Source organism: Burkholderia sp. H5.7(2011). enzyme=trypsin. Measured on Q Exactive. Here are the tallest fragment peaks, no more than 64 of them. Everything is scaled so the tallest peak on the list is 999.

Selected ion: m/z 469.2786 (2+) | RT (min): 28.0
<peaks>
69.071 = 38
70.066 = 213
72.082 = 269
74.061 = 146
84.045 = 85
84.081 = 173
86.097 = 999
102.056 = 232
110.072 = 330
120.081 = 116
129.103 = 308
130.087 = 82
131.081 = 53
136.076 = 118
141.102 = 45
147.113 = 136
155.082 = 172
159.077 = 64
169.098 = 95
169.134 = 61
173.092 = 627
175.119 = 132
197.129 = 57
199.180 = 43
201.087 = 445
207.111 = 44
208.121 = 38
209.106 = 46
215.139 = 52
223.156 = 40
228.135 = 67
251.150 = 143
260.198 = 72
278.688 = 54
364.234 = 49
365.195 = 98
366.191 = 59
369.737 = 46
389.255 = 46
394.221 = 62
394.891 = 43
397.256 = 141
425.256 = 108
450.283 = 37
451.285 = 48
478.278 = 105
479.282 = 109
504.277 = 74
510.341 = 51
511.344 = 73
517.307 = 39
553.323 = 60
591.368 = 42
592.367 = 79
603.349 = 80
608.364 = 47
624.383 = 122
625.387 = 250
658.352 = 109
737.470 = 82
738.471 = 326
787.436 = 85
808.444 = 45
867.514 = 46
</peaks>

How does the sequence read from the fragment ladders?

The precursor at m/z 469.2786, charge 2+, has a neutral mass of 936.543 Da.

y series | from C-terminus | start H2O + H+ (19.018):
y1 147.113: +128.095 = K
y2 260.198: +113.085 = L/I
y3 397.256: +137.058 = H
y4 510.341: +113.085 = L/I
y5 624.383: +114.042 = N
y6 737.470: +113.087 = L/I
What remains between the final y ion and the whole peptide (MH+)? 200.08 = a gap that fits A + E (order open)

Combined: (200.08 Da)LNLHLK. These steps give only the mass of each gap. Each L may be isoleucine.

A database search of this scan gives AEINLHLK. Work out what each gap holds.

200.08: AE, 200.080 by calculation
Calculated mass 936.539 Da; observed 936.543 Da.

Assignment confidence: very strong, 99%
Peaks accounted for: 84.045 (imm(E-H2O)); 84.081 (imm(K-NH3)); 86.097 (imm(L/I)); 102.056 (imm(E)); 110.072 (imm(H)); 129.103 (y1-H2O); 130.087 (y1-NH3); 147.113 (y1); 173.092 (a2); 201.087 (b2); 260.198 (y2); 364.234 (internal-LHL); 365.195 (internal-NLH); 397.256 (y3); 478.278 (internal-INLH); 510.341 (y4); 624.383 (y5); 737.470 (y6)